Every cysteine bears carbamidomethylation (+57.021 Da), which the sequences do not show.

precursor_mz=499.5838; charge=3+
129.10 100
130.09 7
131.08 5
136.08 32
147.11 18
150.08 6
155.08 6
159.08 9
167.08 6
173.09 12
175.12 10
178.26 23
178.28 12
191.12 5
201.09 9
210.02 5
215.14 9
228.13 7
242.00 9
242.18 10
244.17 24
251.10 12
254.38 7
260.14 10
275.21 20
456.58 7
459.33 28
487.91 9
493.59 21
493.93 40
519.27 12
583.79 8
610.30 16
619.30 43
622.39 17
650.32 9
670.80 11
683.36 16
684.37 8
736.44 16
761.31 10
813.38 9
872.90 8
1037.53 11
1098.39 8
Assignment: MKAEDGENYAIKK - 99%
Molecular formula: C64H105N17O22S; Calculated monoisotopic mass: 1495.7341 Da; Intensity explained: 58%; Bonds covered: 9 of 12; Source protein: Tubulin-specific chaperone A (Tbca, P48428); Organism: Mus musculus; Measured neutral mass: 1495.730 Da
Matched peaks:
129.10	y1-H2O
619.30	y11++
136.08	imm Y
459.33	y4
275.21	y2
147.11	y1
622.39	y5
683.36	y12++
736.44	y6
610.30	y11-H2O++
173.09	int. AE-CO
519.27	y9++
1037.53	y9
242.18	int. IK
761.31	b7
260.14	b2
201.09	int. AE
583.79	y10++
130.09	y1-NH3

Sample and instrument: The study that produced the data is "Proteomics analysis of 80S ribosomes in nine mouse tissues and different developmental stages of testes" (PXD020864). Species: Mus musculus. Conditions of this sample: material: brain; time: adult; extract: 80S ribosome (monosome) proteins. The digest was prepared with trypsin. These are HCD spectra acquired on Orbitrap Fusion Lumos.